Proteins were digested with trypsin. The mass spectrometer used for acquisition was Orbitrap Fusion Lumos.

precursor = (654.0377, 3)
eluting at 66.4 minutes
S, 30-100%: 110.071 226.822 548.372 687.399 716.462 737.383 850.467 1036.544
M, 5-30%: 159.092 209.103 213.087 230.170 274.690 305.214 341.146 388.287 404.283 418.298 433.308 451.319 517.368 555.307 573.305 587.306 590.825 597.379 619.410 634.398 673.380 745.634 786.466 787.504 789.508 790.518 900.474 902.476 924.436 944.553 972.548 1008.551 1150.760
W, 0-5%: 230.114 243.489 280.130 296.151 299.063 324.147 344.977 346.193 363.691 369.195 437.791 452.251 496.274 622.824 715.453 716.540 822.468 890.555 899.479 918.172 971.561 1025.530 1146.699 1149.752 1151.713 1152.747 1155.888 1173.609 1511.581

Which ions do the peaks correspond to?
110.071 = H immonium | 159.092 = W immonium | 209.103 = internal HA | 274.690 = y_2^2 | 296.151 = internal WH-CO | 305.214 = whole tag | 324.147 = internal WH | 433.308 = y_1-H2O | 451.319 = y_1 | 452.251 = b_1 | 548.372 = y_2 | 587.306 = b_7^2 | 619.410 = y_3 | 622.824 = b_8^2 | 673.380 = b_4-CH4SO | 716.462 = y_4 | 737.383 = b_4 | 786.466 = b_5-CH4SO | 787.504 = y_5 | 822.468 = a_5 | 850.467 = b_5 | 972.548 = b_6-CH4SO | 1008.551 = a_6 | 1036.544 = b_6 | 1173.609 = b_7

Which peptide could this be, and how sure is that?
1. (+304.21)-M(+15.99)VADLWHAPAPK(+304.21) (prob. 99%)